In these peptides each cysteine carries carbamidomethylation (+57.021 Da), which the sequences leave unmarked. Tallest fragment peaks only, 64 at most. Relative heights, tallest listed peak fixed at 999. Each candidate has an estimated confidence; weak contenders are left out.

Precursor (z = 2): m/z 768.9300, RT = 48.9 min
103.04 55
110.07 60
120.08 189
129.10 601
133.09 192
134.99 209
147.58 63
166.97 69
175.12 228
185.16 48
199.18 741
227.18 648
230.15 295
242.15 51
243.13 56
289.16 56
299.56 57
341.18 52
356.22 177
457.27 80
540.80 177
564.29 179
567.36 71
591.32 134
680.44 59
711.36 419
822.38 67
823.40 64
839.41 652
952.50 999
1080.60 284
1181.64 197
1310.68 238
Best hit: LLETKLQFFQNR
Estimated confidence: confident
PTMs: none; Cleavages seen: 9 of 11; Neutral mass: 1535.845 Da
Explained peaks: 120.08 Imm-F | 175.12 y1 | 199.18 a2 | 227.18 b2 | 230.15 int. TK | 242.15 int. LQ | 243.13 int. LE | 289.16 y2 | 356.22 b3 | 457.27 b4 | 540.80 y8²⁺ | 564.29 y4 | 567.36 b5-H2O | 591.32 y9²⁺ | 680.44 b6-H2O | 711.36 y5 | 822.38 y6-NH3 | 839.41 y6 | 952.50 y7 | 1080.60 y8 | 1181.64 y9 | 1310.68 y10

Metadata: The origin of the sample is Mus musculus. Recorded for this sample: material: embryonic stem cells; silac mix: Tet1 FLAG IP (light) vs empty vector IP (heavy). The proteins underwent trypsin digestion. The instrument was LTQ Orbitrap Velos, and the fragmentation method was HCD.